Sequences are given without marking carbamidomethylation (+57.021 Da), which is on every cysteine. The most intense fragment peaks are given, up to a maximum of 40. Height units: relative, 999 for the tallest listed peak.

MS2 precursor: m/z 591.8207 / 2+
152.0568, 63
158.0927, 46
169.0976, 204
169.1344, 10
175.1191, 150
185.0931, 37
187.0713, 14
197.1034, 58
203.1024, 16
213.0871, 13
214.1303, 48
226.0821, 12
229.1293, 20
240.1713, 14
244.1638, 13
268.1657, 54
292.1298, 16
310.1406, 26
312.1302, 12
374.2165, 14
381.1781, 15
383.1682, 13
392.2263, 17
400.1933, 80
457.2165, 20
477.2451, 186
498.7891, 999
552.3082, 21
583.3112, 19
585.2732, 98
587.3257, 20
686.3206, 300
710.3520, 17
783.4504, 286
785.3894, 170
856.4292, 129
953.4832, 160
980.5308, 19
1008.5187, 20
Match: ADGRPVNVGAAR
Estimated probability: 99%
Competing matches: -
Theoretical neutral mass: 1181.6265 Da; Explained intensity: 52%; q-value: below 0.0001; Protein match: FAD binding domain protein (SPOA0093, Q5LLD5); Location: 85-96; Protein's organism: Ruegeria pomeroyi
Fragment assignments:
- y1, 175.1191
- y4, 374.2165
- y6, 587.3257
- y8, 783.4504
- y8++, 392.2263
- y10++, 498.7891
- b2, 187.0713
- b4, 400.1933
- b7, 710.3520
- b11, 1008.5187
- y1-NH3, 158.0927
- y2-NH3, 229.1293
- b3-H2O, 226.0821
- b4-NH3, 383.1682
- a11, 980.5308
- precursor-NH3++, 583.3112
- int GR, 214.1303

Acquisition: The study covers Alteromonas macleodii and Ruegeria pomeroyi DSS-3. Experimental condition: strain: DSS-3; material: cells; medium: acetate. Proteolysis was carried out with trypsin. The mass spectrometer was Orbitrap Fusion.